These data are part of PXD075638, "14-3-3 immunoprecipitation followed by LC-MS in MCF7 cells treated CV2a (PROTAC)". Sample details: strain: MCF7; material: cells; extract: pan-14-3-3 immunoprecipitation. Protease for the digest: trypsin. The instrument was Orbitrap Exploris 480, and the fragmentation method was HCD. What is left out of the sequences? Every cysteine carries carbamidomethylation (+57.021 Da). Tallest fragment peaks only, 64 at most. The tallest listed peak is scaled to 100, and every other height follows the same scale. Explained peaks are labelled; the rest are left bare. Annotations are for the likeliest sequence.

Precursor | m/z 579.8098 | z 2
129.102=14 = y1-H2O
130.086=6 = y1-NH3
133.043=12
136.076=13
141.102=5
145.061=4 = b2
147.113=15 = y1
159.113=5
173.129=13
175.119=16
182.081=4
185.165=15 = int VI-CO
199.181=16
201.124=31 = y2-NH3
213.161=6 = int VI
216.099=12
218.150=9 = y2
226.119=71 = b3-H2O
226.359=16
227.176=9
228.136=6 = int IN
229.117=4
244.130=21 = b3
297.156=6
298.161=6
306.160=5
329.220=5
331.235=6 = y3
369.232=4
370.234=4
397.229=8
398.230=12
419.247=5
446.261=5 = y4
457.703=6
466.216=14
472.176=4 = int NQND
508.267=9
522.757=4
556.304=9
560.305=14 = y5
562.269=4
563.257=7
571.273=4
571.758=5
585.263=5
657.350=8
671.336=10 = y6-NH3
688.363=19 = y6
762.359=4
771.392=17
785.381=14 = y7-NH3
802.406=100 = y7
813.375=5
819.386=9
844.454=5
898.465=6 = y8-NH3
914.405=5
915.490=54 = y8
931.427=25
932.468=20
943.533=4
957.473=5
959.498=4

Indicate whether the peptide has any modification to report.
No, there is none to report.

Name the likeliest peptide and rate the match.
- GSVINQNDLAK | 0.99
Probably co-isolated: DLCNTHLMR (2+), giving y1 175.119, b2 229.117, y2 306.160, y3 419.247, y4 556.304, y5 657.350, y6 771.392, y7 931.427